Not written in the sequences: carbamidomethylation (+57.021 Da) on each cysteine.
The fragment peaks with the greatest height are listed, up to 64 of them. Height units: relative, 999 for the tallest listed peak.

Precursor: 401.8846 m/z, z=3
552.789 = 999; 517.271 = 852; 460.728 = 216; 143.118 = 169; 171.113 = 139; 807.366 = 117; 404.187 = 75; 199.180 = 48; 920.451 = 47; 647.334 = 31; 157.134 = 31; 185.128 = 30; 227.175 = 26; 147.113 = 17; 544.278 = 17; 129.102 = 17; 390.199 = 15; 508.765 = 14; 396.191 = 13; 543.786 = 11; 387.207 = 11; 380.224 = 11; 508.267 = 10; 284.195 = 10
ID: VALLCEKNEK, almost certain, 99%
Modifications: only the fixed ones; Theoretical neutral mass: 1202.6329 Da; Mass error: -0.8 ppm; Matched intensity: 99%; Residues the ladder does not order: E6-K7, N8-E9
Peak identities: 147.113 y1; 390.199 y3; 647.334 y5; 807.366 y6; 404.187 y6++; 920.451 y7; 460.728 y7++; 517.271 y8++; 552.789 y9++; 171.113 b2; 284.195 b3; 129.102 y1-H2O; 508.267 y8-H2O++; 543.786 y9-H2O++; 544.278 y9-NH3++; 143.118 a2; 157.134 int. AL-CO; 185.128 int. AL; 199.180 int. LL-CO; 227.175 int. LL; 387.207 int. LLC

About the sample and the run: Sample details: run type: standard. Dissociation method: HCD. Sample: chemically synthesised peptides.